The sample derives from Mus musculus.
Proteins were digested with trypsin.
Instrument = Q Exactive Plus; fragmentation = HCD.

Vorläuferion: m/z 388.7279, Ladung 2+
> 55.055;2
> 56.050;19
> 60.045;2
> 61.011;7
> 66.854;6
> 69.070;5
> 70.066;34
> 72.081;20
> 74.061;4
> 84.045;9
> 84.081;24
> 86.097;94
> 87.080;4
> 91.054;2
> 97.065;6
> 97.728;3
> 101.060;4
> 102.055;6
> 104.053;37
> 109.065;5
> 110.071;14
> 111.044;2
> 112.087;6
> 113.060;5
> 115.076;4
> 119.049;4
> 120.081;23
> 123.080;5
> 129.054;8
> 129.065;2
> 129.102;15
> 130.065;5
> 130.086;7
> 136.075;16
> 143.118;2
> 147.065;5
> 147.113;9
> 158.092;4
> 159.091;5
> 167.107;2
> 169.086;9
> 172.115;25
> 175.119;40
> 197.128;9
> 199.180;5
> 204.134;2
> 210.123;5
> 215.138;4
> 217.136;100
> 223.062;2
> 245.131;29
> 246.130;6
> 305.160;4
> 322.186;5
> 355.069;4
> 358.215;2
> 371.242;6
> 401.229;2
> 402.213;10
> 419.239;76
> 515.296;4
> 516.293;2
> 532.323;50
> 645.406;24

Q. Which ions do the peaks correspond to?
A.
147.113 y(1)
204.134 y(2)
532.323 y(5)
645.406 y(6)
245.131 b(2)
401.229 b(3)
129.102 y(1)-H2O
130.086 y(1)-NH3
358.215 y(4)-H2O
515.296 y(5)-NH3
217.136 a(2)
74.061 immonium T
84.081 immonium K-NH3
86.097 immonium L/I
104.053 immonium M
112.087 immonium R-NH3

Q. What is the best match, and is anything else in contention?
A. {"MLRATGK": "fairly confident, 95%"}

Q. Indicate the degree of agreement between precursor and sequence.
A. The theoretical value, m/z 388.7260, yields a relative error of +4.9 ppm.

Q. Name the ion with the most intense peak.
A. Identity of m/z 217.136: a(2) - the first 2 residues (ML), charge 1+, minus CO.

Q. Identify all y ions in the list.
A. y1, y2, y5 and y6.